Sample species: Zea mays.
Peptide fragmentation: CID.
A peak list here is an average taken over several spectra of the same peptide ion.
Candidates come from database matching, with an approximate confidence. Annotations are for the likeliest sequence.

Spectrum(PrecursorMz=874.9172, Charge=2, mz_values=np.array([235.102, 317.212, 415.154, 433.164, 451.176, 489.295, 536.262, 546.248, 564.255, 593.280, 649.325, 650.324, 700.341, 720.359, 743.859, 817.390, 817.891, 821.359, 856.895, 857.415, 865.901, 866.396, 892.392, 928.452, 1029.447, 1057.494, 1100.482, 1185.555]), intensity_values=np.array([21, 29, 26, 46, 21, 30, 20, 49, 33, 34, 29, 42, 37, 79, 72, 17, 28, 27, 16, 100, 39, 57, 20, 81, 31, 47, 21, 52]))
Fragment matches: [(235.102, "a2"), (317.212, "y3"), (433.164, "b4-H2O"), (451.176, "b4"), (489.295, "y5"), (536.262, "a5"), (546.248, "b5-H2O"), (564.255, "b5"), (593.280, "y11^2"), (649.325, "y6"), (700.341, "y13^2"), (720.359, "y7"), (743.859, "y14^2"), (817.390, "y15^2"), (817.891, "y15^2 iso1"), (821.359, "b7"), (857.415, "y8"), (865.901, "precursor-H2O^2"), (866.396, "precursor-NH3^2"), (892.392, "b8"), (928.452, "y9"), (1029.447, "b9"), (1057.494, "y10"), (1100.482, "b10"), (1185.555, "y11")]
Rank 1: DFSTLQEAHAC[+57.0215]TAGLK
How sure: 0.99
Also possible: -
PTMs: carbamidomethylation on C11; Theoretical neutral mass: 1747.8199 Da; Order not shown by the fragments: T12-A13, G14-K16